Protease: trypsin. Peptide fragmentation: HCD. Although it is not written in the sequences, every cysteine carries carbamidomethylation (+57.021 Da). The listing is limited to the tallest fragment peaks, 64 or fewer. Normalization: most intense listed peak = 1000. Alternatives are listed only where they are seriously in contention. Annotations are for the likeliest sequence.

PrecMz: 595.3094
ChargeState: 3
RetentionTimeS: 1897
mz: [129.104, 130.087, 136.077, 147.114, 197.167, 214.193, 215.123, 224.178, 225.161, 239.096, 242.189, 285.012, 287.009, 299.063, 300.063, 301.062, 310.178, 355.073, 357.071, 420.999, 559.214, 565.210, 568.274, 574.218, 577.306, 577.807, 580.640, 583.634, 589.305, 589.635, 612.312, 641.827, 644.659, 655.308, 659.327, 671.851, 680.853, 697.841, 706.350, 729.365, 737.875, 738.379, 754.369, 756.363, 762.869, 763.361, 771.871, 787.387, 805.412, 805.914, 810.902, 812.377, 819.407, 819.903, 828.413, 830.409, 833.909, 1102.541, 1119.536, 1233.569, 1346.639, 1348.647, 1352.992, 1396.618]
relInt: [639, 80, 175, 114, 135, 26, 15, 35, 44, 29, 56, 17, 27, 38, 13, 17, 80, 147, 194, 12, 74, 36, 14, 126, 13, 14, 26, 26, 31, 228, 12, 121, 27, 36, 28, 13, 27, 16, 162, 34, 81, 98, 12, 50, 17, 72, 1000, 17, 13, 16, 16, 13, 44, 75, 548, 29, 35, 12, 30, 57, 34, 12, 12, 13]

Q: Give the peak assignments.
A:
147.11	y1 +K
310.18	y2 +Y
568.27	y5 +GSN
655.31	y6 +S
756.36	y7 +T
577.31	y10^2 +RIQ
641.83	y11^2 +E
706.35	y12^2 +E
771.87	y13^2 +M
828.41	y14^2 +I
242.19	b2 +KI
680.85	b12^2
737.88	b13^2 +N
819.41	b14^2 +Y
129.10	y1-H2O
130.09	y1-NH3
697.84	y12-NH3^2
762.87	y13-H2O^2
763.36	y13-NH3^2
819.90	y14-NH3^2
224.18	b2-H2O
225.16	b2-NH3
671.85	b12-H2O^2
729.37	b13-NH3^2
810.90	b14-NH3^2
214.19	a2
589.31	prec-H2O^3
589.64	prec-NH3^3
136.08	Y immonium
577.81	y10^2+i
738.38	b13^2+i

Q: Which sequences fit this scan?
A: KIMEERIQTSGSNYK, 0.99

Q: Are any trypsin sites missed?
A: 2 found, after K1 and R6.

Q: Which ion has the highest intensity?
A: It is y13^2 at m/z 771.871: the last 13 residues (MEERIQTSGSNYK), charge 2+.

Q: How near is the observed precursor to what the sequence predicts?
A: Expected m/z 595.3051; deviation +7.2 ppm.